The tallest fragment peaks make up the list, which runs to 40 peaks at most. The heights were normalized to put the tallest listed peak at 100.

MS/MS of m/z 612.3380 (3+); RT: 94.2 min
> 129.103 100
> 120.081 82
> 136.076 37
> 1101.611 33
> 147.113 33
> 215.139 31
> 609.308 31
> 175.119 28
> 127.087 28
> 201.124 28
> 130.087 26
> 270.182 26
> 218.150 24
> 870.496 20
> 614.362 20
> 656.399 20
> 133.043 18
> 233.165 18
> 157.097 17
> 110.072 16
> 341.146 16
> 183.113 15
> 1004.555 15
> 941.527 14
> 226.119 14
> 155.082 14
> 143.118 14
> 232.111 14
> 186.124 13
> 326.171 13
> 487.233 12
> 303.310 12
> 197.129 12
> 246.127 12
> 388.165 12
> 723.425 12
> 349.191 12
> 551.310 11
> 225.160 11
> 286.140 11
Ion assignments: 147.113 is y1 | 218.150 is y2 | 1004.555 is y9 | 1101.611 is y10 | 551.310 is y10++ | 157.097 is b2 | 270.182 is b3 | 130.087 is y1-NH3 | 201.124 is y2-NH3 | 129.103 is a2 | 127.087 is int. GP-CO | 155.082 is int. GP | 197.129 is int. TL-H2O | 215.139 is int. TL | 120.081 is immonium F | 133.043 is immonium C(cam) | 136.076 is immonium Y
Call: GVLFYGPPGC(cam)GK(cam)TLLAK
Certainty: very low

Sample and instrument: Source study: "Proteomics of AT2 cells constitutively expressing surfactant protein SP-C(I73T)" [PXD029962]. Sample from Mus musculus. The proteins underwent trypsin digestion. Fragmentation: HCD; instrument: Q Exactive HF.